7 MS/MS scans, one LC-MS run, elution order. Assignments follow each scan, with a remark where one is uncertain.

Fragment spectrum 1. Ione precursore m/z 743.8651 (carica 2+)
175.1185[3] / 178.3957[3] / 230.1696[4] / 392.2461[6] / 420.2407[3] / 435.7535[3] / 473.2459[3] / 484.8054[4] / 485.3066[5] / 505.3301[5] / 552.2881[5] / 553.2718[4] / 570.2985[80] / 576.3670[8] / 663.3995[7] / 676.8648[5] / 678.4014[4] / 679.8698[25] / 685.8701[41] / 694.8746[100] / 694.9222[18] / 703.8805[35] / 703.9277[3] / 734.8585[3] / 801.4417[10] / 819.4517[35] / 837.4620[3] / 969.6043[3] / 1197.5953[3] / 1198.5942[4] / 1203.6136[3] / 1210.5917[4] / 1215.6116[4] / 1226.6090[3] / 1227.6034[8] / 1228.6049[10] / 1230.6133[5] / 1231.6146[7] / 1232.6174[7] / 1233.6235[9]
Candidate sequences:
1. [TMTpro]-SLASSS[Phospho]PPGSGR (80%)
2. [TMTpro]-SLASS[Phospho]SPPGSGR (15%)
Taxon: Homo sapiens
Fragment matches, taking the likeliest candidate:
175.1185[3] [y1] / 178.3957[3] [none] / 230.1696[4] [none] / 392.2461[6] [b1] / 420.2407[3] [none] / 435.7535[3] [none] / 473.2459[3] [y5] / 484.8054[4] [none] / 485.3066[5] [none] / 505.3301[5] [b2] / 552.2881[5] [y6-H2O] / 553.2718[4] [y6-NH3] / 570.2985[80] [y6] / 576.3670[8] [b3] / 663.3995[7] [b4] / 676.8648[5] [none] / 678.4014[4] [none] / 679.8698[25] [none] / 685.8701[41] [none] / 694.8746[100] [precursor-H3PO4²⁺] / 694.9222[18] [none] / 703.8805[35] [none] / 703.9277[3] [none] / 734.8585[3] [precursor-H2O²⁺] / 801.4417[10] [none] / 819.4517[35] [b6-H3PO4] / 837.4620[3] [none] / 969.6043[3] [none] / 1197.5953[3] [none] / 1198.5942[4] [none] / 1203.6136[3] [none] / 1210.5917[4] [none] / 1215.6116[4] [none] / 1226.6090[3] [none] / 1227.6034[8] [none] / 1228.6049[10] [none] / 1230.6133[5] [none] / 1231.6146[7] [none] / 1232.6174[7] [none] / 1233.6235[9] [none]

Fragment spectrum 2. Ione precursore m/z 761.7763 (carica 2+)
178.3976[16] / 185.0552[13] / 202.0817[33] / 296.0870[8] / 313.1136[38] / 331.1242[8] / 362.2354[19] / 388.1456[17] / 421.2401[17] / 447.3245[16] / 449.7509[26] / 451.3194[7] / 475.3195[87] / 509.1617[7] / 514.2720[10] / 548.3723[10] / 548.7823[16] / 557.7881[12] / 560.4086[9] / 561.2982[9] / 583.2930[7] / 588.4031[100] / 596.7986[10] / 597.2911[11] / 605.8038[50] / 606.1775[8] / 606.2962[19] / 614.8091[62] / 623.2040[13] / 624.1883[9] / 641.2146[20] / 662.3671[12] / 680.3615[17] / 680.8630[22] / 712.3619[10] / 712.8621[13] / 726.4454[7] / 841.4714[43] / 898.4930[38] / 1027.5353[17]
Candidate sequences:
1. [TMTpro]-GIIS[Phospho]S[Phospho]DGES[Phospho]N (98%)
Elemental formula: C46[13C]7H91N12[15N]2O31P3 | Monoisotopic mass: 1521.5363 Da | Error: +1.1 ppm | Explained intensity: 33% | Taxon: Homo sapiens | Order not fixed by the main ion series: S4-N10
Fragment matches:
178.3976[16] [none] / 185.0552[13] [none] / 202.0817[33] [y2-H3PO4] / 296.0870[8] [none] / 313.1136[38] [none] / 331.1242[8] [y3-H3PO4] / 362.2354[19] [b1] / 388.1456[17] [y4-H3PO4] / 421.2401[17] [none] / 447.3245[16] [a2] / 449.7509[26] [none] / 451.3194[7] [none] / 475.3195[87] [b2] / 509.1617[7] [none] / 514.2720[10] [none] / 548.3723[10] [none] / 548.7823[16] [none] / 557.7881[12] [none] / 560.4086[9] [a3] / 561.2982[9] [none] / 583.2930[7] [none] / 588.4031[100] [b3] / 596.7986[10] [none] / 597.2911[11] [none] / 605.8038[50] [none] / 606.1775[8] [none] / 606.2962[19] [none] / 614.8091[62] [none] / 623.2040[13] [none] / 624.1883[9] [none] / 641.2146[20] [none] / 662.3671[12] [none] / 680.3615[17] [none] / 680.8630[22] [none] / 712.3619[10] [none] / 712.8621[13] [none] / 726.4454[7] [none] / 841.4714[43] [none] / 898.4930[38] [none] / 1027.5353[17] [none]

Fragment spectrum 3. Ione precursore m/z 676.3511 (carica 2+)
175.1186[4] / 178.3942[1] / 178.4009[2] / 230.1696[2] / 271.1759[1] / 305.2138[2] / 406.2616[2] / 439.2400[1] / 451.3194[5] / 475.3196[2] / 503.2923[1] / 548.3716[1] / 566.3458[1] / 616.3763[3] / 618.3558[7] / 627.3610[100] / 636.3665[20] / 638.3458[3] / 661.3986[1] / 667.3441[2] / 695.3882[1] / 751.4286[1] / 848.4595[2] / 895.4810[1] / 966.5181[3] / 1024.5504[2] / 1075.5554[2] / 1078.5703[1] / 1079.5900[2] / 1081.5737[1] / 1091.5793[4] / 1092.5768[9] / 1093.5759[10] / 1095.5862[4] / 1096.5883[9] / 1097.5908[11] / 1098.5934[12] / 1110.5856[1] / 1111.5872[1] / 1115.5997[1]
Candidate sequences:
1. [TMTpro]-TYS[Phospho]LGSALR (95%)
Elemental formula: C50[13C]7H96N13[15N]2O20P | Monoisotopic mass: 1350.6869 Da | Error: +0.5 ppm | Explained intensity: 53% | Taxon: Homo sapiens | Order not fixed by the main ion series: Y2-S3, G5-L8
Fragment matches:
175.1186[4] [y1] / 178.3942[1] [none] / 178.4009[2] [none] / 230.1696[2] [none] / 271.1759[1] [y2-NH3] / 305.2138[2] [intact tag] / 406.2616[2] [b1] / 439.2400[1] [none] / 451.3194[5] [none] / 475.3196[2] [none] / 503.2923[1] [y5] / 548.3716[1] [none] / 566.3458[1] [none] / 616.3763[3] [y6] / 618.3558[7] [none] / 627.3610[100] [precursor-H3PO4²⁺] / 636.3665[20] [none] / 638.3458[3] [b3-H3PO4] / 661.3986[1] [none] / 667.3441[2] [precursor-H2O²⁺] / 695.3882[1] [none] / 751.4286[1] [b4-H3PO4] / 848.4595[2] [y8-H3PO4] / 895.4810[1] [b6-H3PO4] / 966.5181[3] [b7-H3PO4] / 1024.5504[2] [none] / 1075.5554[2] [none] / 1078.5703[1] [none] / 1079.5900[2] [b8-H3PO4] / 1081.5737[1] [none] / 1091.5793[4] [none] / 1092.5768[9] [none] / 1093.5759[10] [none] / 1095.5862[4] [none] / 1096.5883[9] [none] / 1097.5908[11] [none] / 1098.5934[12] [none] / 1110.5856[1] [none] / 1111.5872[1] [none] / 1115.5997[1] [none]

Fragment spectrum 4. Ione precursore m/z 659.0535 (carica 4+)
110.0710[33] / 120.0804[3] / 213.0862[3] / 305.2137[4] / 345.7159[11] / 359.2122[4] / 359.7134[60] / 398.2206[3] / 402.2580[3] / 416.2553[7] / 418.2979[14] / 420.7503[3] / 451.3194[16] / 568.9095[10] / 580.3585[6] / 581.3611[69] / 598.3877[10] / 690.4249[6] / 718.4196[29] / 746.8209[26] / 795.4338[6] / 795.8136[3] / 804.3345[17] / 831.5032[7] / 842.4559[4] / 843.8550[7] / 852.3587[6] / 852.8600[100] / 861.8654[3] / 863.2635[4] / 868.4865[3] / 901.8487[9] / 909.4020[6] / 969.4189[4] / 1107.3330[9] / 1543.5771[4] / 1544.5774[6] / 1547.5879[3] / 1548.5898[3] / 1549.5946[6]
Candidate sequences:
1. [TMTpro]-IYQ[Deamidated]FPDC[Carbamidomethyl]DSDEDEDFK[TMTpro] selected as M+1 (55%)
2. [TMTpro]-IYQFPDC[Carbamidomethyl]DSDEDEDFK[TMTpro] selected as M+2 (5%)
Fragment matches, taking the likeliest candidate:
110.0710[33] [none] / 120.0804[3] [Imm-F] / 213.0862[3] [none] / 305.2137[4] [intact tag] / 345.7159[11] [none] / 359.2122[4] [none] / 359.7134[60] [none] / 398.2206[3] [none] / 402.2580[3] [none] / 416.2553[7] [none] / 418.2979[14] [b1] / 420.7503[3] [none] / 451.3194[16] [y1] / 568.9095[10] [none] / 580.3585[6] [none] / 581.3611[69] [b2] / 598.3877[10] [y2] / 690.4249[6] [none] / 718.4196[29] [none] / 746.8209[26] [none] / 795.4338[6] [none] / 795.8136[3] [none] / 804.3345[17] [none] / 831.5032[7] [none] / 842.4559[4] [y4] / 843.8550[7] [none] / 852.3587[6] [none] / 852.8600[100] [none] / 861.8654[3] [none] / 863.2635[4] [none] / 868.4865[3] [none] / 901.8487[9] [none] / 909.4020[6] [none] / 969.4189[4] [none] / 1107.3330[9] [none] / 1543.5771[4] [none] / 1544.5774[6] [none] / 1547.5879[3] [none] / 1548.5898[3] [none] / 1549.5946[6] [none]

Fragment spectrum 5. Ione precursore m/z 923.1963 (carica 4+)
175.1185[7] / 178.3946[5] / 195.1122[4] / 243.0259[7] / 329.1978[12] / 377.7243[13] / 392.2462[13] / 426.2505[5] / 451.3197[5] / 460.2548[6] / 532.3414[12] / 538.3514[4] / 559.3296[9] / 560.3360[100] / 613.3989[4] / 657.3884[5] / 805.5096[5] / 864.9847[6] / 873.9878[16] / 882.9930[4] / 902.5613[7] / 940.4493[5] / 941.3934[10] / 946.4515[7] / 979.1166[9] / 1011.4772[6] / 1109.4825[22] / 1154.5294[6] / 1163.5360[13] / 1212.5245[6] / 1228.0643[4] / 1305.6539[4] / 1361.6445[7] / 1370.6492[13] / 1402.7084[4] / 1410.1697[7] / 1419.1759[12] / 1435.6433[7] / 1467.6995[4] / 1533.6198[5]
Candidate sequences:
1. [TMTpro]-SPAPPPPAVFPAARPEPGDGLSS[Phospho]PAGGSYETGDR selected as M+1 (75%)
2. [TMTpro]-SPAPPPPAVFPAARPEPGDGLS[Phospho]SPAGGSYETGDR selected as M+1 (10%)
Taxon: Homo sapiens
Fragment matches, taking the likeliest candidate:
175.1185[7] [y1] / 178.3946[5] [none] / 195.1122[4] [int. PP] / 243.0259[7] [none] / 329.1978[12] [none] / 377.7243[13] [none] / 392.2462[13] [b1] / 426.2505[5] [none] / 451.3197[5] [none] / 460.2548[6] [int. PAPPP] / 532.3414[12] [a3] / 538.3514[4] [none] / 559.3296[9] [none] / 560.3360[100] [b3] / 613.3989[4] [none] / 657.3884[5] [b4] / 805.5096[5] [none] / 864.9847[6] [none] / 873.9878[16] [none] / 882.9930[4] [none] / 902.5613[7] [none] / 940.4493[5] [none] / 941.3934[10] [y9] / 946.4515[7] [none] / 979.1166[9] [y29³⁺] / 1011.4772[6] [none] / 1109.4825[22] [y11] / 1154.5294[6] [none] / 1163.5360[13] [y24-H3PO4²⁺] / 1212.5245[6] [y24²⁺] / 1228.0643[4] [none] / 1305.6539[4] [none] / 1361.6445[7] [none] / 1370.6492[13] [y28-H3PO4²⁺] / 1402.7084[4] [none] / 1410.1697[7] [none] / 1419.1759[12] [y29-H3PO4²⁺] / 1435.6433[7] [y15-H3PO4] / 1467.6995[4] [y30-H3PO4²⁺] / 1533.6198[5] [y15]

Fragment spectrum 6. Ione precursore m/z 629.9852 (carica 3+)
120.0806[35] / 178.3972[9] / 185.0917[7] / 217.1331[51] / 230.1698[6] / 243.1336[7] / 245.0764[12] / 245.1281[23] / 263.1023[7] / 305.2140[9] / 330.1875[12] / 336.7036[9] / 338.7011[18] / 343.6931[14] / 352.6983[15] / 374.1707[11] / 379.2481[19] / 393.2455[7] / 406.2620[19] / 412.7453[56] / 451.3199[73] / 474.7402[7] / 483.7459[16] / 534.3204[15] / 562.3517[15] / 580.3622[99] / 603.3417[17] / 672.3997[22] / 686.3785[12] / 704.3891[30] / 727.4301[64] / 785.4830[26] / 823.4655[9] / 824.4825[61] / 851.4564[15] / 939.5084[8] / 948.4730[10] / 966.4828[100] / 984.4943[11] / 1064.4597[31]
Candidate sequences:
1. [TMTpro]-TQS[Phospho]TFDPFEK[TMTpro] (90%)
2. [TMTpro]-TQST[Phospho]FDPFEK[TMTpro] (5%)
Elemental formula: C70[13C]14H129N14[15N]4O28P | Monoisotopic mass: 1886.9312 Da | Error: +1.3 ppm | Explained intensity: 75% | Taxon: Homo sapiens | Order not fixed by the main ion series: S3-F5
Fragment matches, taking the likeliest candidate:
120.0806[35] [Imm-F] / 178.3972[9] [none] / 185.0917[7] [none] / 217.1331[51] [int. PF-CO] / 230.1698[6] [none] / 243.1336[7] [none] / 245.0764[12] [none] / 245.1281[23] [int. PF] / 263.1023[7] [int. FD] / 305.2140[9] [intact tag] / 330.1875[12] [none] / 336.7036[9] [none] / 338.7011[18] [none] / 343.6931[14] [none] / 352.6983[15] [none] / 374.1707[11] [int. PFE] / 379.2481[19] [none] / 393.2455[7] [none] / 406.2620[19] [b1] / 412.7453[56] [y4²⁺] / 451.3199[73] [y1] / 474.7402[7] [none] / 483.7459[16] [none] / 534.3204[15] [b2] / 562.3517[15] [y2-H2O] / 580.3622[99] [y2] / 603.3417[17] [b3-H3PO4] / 672.3997[22] [none] / 686.3785[12] [none] / 704.3891[30] [b4-H3PO4] / 727.4301[64] [y3] / 785.4830[26] [none] / 823.4655[9] [none] / 824.4825[61] [y4] / 851.4564[15] [b5-H3PO4] / 939.5084[8] [y5] / 948.4730[10] [none] / 966.4828[100] [b6-H3PO4] / 984.4943[11] [none] / 1064.4597[31] [b6]

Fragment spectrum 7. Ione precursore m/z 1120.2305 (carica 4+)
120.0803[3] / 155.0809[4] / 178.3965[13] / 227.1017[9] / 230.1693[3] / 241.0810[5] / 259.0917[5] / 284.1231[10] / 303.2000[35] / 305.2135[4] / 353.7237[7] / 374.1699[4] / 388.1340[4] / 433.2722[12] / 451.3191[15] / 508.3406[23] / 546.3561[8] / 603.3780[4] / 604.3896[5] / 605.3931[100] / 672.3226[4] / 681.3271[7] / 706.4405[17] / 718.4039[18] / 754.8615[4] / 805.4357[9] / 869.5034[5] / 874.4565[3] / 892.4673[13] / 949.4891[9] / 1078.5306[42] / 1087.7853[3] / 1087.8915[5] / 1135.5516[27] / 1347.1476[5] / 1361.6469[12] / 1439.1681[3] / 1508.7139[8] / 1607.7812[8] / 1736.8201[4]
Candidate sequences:
1. [TMTpro]-QLGDSSGEGPEFVEEEEEVALRS[Phospho]DS[Phospho]EGS[Phospho]DYTPGK[TMTpro] (98%)
Elemental formula: C167[13C]14H282N41[15N]4O80P3 | Monoisotopic mass: 4476.8946 Da | Error: -0.4 ppm | Explained intensity: 89% | Taxon: Homo sapiens | Order not fixed by the main ion series: P10-E11, E15-D29
Fragment matches:
120.0803[3] [Imm-F] / 155.0809[4] [int. GP] / 178.3965[13] [none] / 227.1017[9] [int. PE] / 230.1693[3] [none] / 241.0810[5] [int. EE-H2O] / 259.0917[5] [int. EE] / 284.1231[10] [int. EGP] / 303.2000[35] [y3²⁺] / 305.2135[4] [intact tag] / 353.7237[7] [y4²⁺] / 374.1699[4] [int. PEF] / 388.1340[4] [int. EEE] / 433.2722[12] [b1] / 451.3191[15] [y1] / 508.3406[23] [y2] / 546.3561[8] [b2] / 603.3780[4] [b3] / 604.3896[5] [none] / 605.3931[100] [y3] / 672.3226[4] [none] / 681.3271[7] [none] / 706.4405[17] [y4] / 718.4039[18] [b4] / 754.8615[4] [none] / 805.4357[9] [b5] / 869.5034[5] [y5] / 874.4565[3] [b6-H2O] / 892.4673[13] [b6] / 949.4891[9] [b7] / 1078.5306[42] [b8] / 1087.7853[3] [none] / 1087.8915[5] [none] / 1135.5516[27] [b9] / 1347.1476[5] [none] / 1361.6469[12] [b11] / 1439.1681[3] [none] / 1508.7139[8] [b12] / 1607.7812[8] [b13] / 1736.8201[4] [b14]

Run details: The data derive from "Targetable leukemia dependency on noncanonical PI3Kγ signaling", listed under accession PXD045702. Sample organism: Homo sapiens. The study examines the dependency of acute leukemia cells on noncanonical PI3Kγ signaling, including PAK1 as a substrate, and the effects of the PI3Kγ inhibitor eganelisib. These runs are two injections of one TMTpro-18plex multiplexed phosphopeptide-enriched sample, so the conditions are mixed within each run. Sample details: extract: phosphopeptide enrichment (Fe-NTA). Proteins were digested with trypsin. MS2 spectra: HCD, acquired on Orbitrap Fusion Lumos.